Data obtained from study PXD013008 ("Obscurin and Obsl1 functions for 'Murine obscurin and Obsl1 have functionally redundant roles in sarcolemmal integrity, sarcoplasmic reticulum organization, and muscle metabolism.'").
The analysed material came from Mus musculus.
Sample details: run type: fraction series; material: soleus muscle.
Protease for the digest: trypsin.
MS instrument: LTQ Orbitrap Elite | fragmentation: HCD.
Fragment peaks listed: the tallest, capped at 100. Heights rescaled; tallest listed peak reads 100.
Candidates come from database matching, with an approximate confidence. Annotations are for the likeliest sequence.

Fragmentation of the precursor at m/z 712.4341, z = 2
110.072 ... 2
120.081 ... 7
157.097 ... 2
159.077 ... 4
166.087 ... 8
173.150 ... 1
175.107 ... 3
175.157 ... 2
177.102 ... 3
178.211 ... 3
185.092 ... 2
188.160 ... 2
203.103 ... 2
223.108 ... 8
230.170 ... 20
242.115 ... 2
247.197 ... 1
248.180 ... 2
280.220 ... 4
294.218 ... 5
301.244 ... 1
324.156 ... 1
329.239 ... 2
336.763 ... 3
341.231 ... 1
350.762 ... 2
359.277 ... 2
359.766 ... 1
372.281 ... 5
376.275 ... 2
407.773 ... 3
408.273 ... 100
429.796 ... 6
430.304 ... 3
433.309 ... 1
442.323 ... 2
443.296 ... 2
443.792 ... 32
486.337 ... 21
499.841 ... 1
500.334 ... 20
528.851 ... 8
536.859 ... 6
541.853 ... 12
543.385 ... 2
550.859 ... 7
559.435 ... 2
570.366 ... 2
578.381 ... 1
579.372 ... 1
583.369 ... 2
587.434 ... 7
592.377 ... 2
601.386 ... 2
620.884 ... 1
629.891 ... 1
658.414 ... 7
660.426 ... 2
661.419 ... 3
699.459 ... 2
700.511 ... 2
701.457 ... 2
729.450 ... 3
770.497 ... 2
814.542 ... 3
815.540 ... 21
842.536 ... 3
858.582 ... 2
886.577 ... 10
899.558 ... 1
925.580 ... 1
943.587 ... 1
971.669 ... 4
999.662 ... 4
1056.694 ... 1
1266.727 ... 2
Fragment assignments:
F immonium	120.081
y1	166.087
y2	223.108
whole tag	230.170
y3	324.156
b4^2+	443.792
b5^2+	500.334
b6-18^2+	541.853
b6^2+	550.859
a1	559.435
b1	587.434
b7-18^2+	592.377
b7^2+	601.386
b8-18^2+	620.884
b8^2+	629.891
b2	700.511
b3	815.540
a4	858.582
b4	886.577
a5	971.669
b5	999.662
Sequences that fit:
1) (+229.16)-K(+229.16)LDALTTGF	confident
Modified residues: a TMT 6/10/11-plex tag on the N-terminus and a TMT 6/10/11-plex tag on K1 | Calculated monoisotopic mass: 1422.8488 Da | Precursor mass error: +3.4 ppm | Matched intensity: 41% | Bond coverage: 8 of 8 | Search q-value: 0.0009 | Protein: Trifunctional enzyme subunit alpha, mitochondrial (Hadha, Q8BMS1) | Taxon: Mus musculus | Peptide ends: one end was not made by the enzyme | Order not fixed by the main ion series: none